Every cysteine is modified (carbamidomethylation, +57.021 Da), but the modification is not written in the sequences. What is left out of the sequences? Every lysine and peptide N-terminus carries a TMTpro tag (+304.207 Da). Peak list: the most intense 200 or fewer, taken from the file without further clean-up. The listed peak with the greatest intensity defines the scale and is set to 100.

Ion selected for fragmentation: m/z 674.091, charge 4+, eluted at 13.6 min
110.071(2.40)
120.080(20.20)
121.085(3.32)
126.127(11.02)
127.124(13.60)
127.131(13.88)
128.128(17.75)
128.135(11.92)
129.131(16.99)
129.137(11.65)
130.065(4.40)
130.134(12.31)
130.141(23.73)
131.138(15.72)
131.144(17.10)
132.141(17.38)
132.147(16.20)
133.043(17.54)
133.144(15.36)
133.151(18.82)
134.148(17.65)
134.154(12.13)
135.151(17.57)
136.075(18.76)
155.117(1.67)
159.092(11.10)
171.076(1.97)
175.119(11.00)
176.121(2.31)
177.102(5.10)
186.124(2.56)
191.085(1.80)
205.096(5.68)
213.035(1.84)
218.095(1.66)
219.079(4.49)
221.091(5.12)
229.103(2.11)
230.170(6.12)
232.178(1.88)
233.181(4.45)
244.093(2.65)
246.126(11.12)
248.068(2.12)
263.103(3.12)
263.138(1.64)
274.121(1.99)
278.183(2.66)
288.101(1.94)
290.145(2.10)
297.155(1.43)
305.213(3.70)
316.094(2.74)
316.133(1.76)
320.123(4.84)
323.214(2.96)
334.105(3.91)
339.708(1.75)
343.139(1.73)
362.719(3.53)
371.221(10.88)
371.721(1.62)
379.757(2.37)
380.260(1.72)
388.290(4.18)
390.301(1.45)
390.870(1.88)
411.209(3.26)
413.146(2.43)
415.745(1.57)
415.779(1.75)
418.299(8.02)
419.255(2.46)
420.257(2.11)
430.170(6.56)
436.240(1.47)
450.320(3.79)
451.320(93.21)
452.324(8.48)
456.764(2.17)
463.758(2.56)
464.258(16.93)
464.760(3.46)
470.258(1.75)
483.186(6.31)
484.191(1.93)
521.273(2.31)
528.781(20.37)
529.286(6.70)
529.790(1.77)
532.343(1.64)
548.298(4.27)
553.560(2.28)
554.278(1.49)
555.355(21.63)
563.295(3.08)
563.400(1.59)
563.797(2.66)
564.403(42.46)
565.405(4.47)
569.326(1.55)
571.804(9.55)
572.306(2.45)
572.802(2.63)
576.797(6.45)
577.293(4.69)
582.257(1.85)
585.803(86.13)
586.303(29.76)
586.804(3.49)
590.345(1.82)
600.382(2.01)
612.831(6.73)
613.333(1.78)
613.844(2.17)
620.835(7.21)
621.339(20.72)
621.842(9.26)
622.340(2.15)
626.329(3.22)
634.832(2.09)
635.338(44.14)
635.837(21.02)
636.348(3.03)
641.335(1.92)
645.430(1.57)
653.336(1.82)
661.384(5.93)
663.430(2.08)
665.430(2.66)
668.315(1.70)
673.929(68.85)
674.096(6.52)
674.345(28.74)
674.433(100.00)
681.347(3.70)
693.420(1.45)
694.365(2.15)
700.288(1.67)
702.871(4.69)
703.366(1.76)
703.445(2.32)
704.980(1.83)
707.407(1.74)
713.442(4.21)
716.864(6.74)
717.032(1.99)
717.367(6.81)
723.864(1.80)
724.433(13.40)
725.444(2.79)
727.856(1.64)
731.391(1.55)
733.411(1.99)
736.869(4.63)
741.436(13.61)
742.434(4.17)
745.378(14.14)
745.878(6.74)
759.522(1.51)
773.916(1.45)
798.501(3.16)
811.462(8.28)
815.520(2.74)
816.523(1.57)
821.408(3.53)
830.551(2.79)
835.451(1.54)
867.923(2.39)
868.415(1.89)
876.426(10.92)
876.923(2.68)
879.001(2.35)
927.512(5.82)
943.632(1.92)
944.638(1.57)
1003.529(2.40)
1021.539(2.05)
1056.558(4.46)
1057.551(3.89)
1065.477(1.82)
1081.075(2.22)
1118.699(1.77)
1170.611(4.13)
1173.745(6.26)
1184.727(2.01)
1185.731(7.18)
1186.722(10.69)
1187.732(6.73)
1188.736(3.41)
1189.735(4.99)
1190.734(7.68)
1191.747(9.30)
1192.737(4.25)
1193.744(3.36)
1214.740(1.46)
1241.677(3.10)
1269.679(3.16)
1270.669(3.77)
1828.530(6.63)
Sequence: IHWWENVYGFDMSCIK
Confidence in the match: high
Modified residues: only the fixed ones
Calculated mass: 2692.3427 Da
Intensity explained: 65%
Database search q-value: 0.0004
Taxon: Homo sapiens
Order not fixed by the main ion series: F10-D11
Ions assigned: y1 = 451.32, y2 = 564.40, y3 = 724.43, y3++ = 362.72, y4 = 811.46, b1 = 418.30, b2 = 555.36, b2++ = 278.18, b3 = 741.44, b3++ = 371.22, b4 = 927.51, b4++ = 464.26, b5 = 1056.56, b5++ = 528.78, b6 = 1170.61, b6++ = 585.80, b7 = 1269.68, b7++ = 635.34, b8++ = 716.86, b9++ = 745.38, b11++ = 876.43, b14++ = 1065.48, y3-NH3 = 707.41, b6-H2O++ = 576.80, b7-H2O++ = 626.33, b9-NH3++ = 736.87, b11-NH3++ = 867.92, a1 = 390.30, a3 = 713.44, a7 = 1241.68, prec++++ = 674.10, int. GF-CO = 177.10, int. MS-CO = 191.09, int. GF = 205.10, int. MS = 219.08, int. YG = 221.09, int. EN = 244.09, int. CI-CO = 246.13, int. SC = 248.07, int. FD = 263.10, int. VY = 263.14, int. CI = 274.12, int. DMS-H2O = 316.09, int. GFD = 320.12, int. DMS = 334.11, int. WEN = 430.17, int. YGFD = 483.19, immonium H = 110.07, immonium F = 120.08, immonium C(cam) = 133.04, immonium Y = 136.08, immonium W = 159.09, intact tag = 305.21, reporter ion = 126.13, reporter ion = 127.12, reporter ion = 127.13, reporter ion = 128.13, reporter ion = 128.14, reporter ion = 129.13, reporter ion = 129.14, reporter ion = 130.13, reporter ion = 130.14, reporter ion = 131.14, reporter ion = 131.14, reporter ion = 132.14, reporter ion = 132.15, reporter ion = 133.14, reporter ion = 133.15, reporter ion = 134.15, reporter ion = 134.15, reporter ion = 135.15, immonium F iso1 = 121.09, b3++ iso1 = 371.72, y1 iso1 = 452.32, b4++ iso1 = 464.76, int. YGFD iso1 = 484.19, b5++ iso1 = 529.29, b5++ iso2 = 529.79, y2 iso1 = 565.41, b6-H2O++ iso1 = 577.29, b6++ iso1 = 586.30, b6++ iso2 = 586.80, b7++ iso1 = 635.84, b8++ iso1 = 717.37, b3 iso1 = 742.43, b9++ iso1 = 745.88, b11++ iso1 = 876.92
Looks chimeric with: GGELCLSMASFLK, charge 3, m/z 674.37; its peaks: b2 = 419.26, b3 = 548.30, b4 = 661.38, y4 = 798.50, b5 = 821.41

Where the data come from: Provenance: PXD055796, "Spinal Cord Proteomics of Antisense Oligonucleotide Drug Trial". The sample originates from Homo sapiens. Proteolytic enzyme: trypsin. Precursors were fragmented using HCD; instrument: Orbitrap Astral.